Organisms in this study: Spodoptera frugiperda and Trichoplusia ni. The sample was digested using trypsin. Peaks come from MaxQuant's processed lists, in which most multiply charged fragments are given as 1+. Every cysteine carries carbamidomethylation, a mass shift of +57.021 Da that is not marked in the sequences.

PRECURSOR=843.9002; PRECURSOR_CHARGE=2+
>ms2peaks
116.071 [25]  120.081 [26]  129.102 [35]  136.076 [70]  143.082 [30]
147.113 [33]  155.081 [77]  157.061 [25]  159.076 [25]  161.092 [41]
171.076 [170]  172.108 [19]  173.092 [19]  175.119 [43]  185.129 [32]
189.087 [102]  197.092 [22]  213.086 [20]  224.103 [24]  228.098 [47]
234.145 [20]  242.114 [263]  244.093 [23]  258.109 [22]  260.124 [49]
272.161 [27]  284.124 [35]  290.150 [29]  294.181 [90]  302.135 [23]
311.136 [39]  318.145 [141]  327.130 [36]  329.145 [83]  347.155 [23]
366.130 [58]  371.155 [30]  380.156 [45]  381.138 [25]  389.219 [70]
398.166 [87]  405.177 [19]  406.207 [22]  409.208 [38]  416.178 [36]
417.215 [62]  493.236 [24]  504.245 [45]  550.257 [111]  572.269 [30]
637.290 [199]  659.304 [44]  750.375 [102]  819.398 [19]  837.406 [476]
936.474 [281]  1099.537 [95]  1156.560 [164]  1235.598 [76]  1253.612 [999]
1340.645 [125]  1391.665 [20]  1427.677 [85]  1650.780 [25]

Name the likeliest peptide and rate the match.
1. STASSPGYVSLSGSSGSR | 0.99

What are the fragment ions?
m/z 1253.612: y13
m/z 837.406: y9
m/z 936.474: y10
m/z 242.114: b3-H2O
m/z 637.290: y7
m/z 171.076: b2-H2O
m/z 1156.560: y12
m/z 318.145: internal-PGY
m/z 1340.645: y14
m/z 550.257: y6
m/z 189.087: b2
m/z 750.375: y8
m/z 1099.537: y11
m/z 1427.677: y15
m/z 329.145: b4-H2O
m/z 155.081: internal-PG
m/z 1235.598: y13-H2O
m/z 136.076: immonium Y
m/z 417.215: internal-PGYV
m/z 260.124: b3
m/z 504.245: internal-PGYVS
m/z 175.119: y1
m/z 161.092: a2
m/z 416.178: b5-H2O
m/z 159.076: internal-AS
m/z 493.236: y5
m/z 347.155: b4
m/z 406.207: y4
m/z 819.398: y9-H2O
m/z 173.092: internal-TA
m/z 405.177: internal-SPGY